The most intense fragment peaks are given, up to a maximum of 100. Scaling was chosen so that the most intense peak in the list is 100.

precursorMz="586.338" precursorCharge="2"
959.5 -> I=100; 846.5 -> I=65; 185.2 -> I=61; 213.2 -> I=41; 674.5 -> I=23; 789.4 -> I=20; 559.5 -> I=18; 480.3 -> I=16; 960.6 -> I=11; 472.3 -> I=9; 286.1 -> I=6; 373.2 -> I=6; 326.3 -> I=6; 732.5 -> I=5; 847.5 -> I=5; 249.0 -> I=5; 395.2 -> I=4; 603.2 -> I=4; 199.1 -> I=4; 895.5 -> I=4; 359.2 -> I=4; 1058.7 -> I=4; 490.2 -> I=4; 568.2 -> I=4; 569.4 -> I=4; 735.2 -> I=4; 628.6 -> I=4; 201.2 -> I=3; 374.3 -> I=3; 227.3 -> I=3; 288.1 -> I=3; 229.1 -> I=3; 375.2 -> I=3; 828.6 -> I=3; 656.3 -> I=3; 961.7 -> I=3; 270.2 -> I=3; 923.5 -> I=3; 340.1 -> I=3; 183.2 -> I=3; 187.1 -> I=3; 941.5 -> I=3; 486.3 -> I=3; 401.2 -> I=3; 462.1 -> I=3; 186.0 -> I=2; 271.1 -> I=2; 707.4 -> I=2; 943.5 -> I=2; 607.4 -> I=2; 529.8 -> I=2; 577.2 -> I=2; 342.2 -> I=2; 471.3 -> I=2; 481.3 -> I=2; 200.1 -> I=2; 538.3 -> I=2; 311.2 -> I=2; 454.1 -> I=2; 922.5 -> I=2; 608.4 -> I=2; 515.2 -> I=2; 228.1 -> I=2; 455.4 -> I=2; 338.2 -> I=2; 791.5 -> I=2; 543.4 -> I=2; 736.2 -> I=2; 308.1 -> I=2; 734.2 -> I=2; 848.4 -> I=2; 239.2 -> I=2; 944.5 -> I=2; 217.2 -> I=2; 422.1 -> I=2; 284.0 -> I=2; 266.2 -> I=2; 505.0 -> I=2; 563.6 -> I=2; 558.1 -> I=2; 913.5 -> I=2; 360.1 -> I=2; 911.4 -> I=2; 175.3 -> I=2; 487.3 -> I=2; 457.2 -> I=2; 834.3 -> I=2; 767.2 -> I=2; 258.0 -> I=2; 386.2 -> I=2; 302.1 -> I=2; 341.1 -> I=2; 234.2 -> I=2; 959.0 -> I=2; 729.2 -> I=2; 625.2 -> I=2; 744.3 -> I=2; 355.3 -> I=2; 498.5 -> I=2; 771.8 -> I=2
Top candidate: LVLGDN[+0.9840]SLAIR 99%
Mods: deamidation on N6
Elemental formula: C51H90N14O17
Theoretical neutral mass: 1170.6608 Da
Intensity explained: 64%
Bond coverage: 7 of 10
Protein's organism: Mus musculus
Measured neutral mass: 1170.661 Da
Order not shown by the fragments: L8-R11
Explained peaks: 959.5 [y9]; 846.5 [y8]; 185.2 [a2]; 213.2 [b2]; 674.5 [y6]; 789.4 [y7]; 559.5 [y5]; 480.3 [b5-H2O or y9++]; 960.6 [y9 isotope]; 472.3 [y4]; 326.3 [b3]; 847.5 [y8 isotope]; 1058.7 [y10]; 270.2 [y2-H2O]; 941.5 [y9-H2O]

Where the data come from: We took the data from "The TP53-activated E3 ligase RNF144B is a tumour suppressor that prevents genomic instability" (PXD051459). The sample comes from Mus musculus. The sample: material: oncogene-expressing (E1A, HRas G12V) mouse embryonic fibroblasts; genotype: control shRNA (Renilla); medium: DMEM with 10% FBS. Proteins were subjected to digestion with trypsin. Acquired on Orbitrap Eclipse with HCD. MS2 resolution: low (0.5 m/z tolerance).